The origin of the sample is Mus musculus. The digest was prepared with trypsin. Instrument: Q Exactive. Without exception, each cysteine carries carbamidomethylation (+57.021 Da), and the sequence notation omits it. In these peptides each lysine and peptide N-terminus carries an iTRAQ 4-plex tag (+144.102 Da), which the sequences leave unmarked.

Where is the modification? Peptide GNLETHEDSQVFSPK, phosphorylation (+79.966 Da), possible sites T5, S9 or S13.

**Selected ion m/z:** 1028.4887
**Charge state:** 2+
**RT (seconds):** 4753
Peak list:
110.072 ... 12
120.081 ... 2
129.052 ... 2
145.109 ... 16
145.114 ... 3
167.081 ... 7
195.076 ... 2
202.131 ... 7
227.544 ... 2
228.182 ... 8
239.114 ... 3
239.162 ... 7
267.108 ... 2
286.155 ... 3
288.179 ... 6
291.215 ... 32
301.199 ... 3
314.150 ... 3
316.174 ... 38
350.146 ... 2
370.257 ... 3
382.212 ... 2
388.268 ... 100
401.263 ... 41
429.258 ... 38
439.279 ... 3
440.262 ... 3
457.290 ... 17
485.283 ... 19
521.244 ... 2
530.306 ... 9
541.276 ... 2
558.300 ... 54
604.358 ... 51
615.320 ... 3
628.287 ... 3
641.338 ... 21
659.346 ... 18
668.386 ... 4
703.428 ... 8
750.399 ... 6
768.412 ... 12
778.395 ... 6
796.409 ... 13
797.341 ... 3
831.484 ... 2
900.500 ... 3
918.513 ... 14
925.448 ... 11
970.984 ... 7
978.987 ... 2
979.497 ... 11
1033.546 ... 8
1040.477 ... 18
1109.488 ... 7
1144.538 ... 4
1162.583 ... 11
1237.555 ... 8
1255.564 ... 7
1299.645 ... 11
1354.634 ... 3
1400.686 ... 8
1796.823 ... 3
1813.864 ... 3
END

Compatible with b_10++ at 628.287, b_10+ at 1255.564 and b_11+ at 1354.634: S13. Not compatible: S9. b_5+ at 659.346, b_6+ at 796.409 and b_8+ at 1040.477: consistent with S13, not with T5. The site is S13, that is, GNLETHEDSQVFS[Phospho]PK.

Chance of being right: 0.99
Marked peaks: y_2+ 388.268 | b_4+ 558.300 | y_4-H3PO4+ 604.358 | a_3+ 401.263 | b_3+ 429.258 | b_2+ 316.174 | y_1+ 291.215 | b_5-H2O+ 641.338 | b_8+ 1040.477 | b_5+ 659.346 | y_3-H3PO4+ 457.290 | cleaved tag 145.109 | y_7-H3PO4+ 918.513 | b_6+ 796.409 | immonium H 110.072 | a_6+ 768.412 | p-H3PO4++ 979.497 | b_7+ 925.448 | y_9-H3PO4+ 1162.583 | y_10-H3PO4+ 1299.645 | a_4+ 530.306 | y_11-H3PO4+ 1400.686 | y_8-H3PO4+ 1033.546 | b_10-H2O+ 1237.555 | y_5-H3PO4+ 703.428 | b_9-H2O+ 1109.488 | b_1+ 202.131 | b_10+ 1255.564 | a_2+ 288.179 | b_6-H2O+ 778.395 | b_11+ 1354.634 | y_2-H2O+ 370.257 | internal TH 239.114 | b_10++ 628.287 | b_4-NH3+ 541.276 | immonium F 120.081 | internal HE 267.108 | y_6-H3PO4+ 831.484